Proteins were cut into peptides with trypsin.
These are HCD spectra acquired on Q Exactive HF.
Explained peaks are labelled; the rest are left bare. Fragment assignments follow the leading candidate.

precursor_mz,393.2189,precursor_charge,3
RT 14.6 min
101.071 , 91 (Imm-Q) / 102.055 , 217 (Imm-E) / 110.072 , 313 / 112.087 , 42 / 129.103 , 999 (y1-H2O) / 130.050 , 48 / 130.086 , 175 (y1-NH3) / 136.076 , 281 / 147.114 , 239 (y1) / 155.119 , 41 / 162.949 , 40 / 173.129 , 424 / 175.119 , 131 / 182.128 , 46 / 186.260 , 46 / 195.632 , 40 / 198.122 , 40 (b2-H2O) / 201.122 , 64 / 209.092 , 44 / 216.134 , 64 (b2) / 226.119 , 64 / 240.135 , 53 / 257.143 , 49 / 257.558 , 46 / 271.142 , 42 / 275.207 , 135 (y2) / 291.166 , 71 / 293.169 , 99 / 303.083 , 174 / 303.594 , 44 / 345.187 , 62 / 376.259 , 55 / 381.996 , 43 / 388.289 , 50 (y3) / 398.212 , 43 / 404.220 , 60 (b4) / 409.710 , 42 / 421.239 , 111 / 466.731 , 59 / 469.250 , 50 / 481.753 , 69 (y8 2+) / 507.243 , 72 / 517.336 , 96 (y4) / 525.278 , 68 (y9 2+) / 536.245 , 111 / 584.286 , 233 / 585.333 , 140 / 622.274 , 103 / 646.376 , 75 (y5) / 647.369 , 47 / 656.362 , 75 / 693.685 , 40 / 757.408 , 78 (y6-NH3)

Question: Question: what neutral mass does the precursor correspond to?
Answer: Multiplying (m/z − 1.00728) by 3 gives a neutral mass of 1176.635 Da.

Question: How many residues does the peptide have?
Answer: 10 residues.

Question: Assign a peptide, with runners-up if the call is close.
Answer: KSSTQEEIKK (secure, 99%)

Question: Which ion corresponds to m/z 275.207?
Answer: The ion observed at m/z 275.207 is y2. It represents the last 2 residues (KK), charge 1+.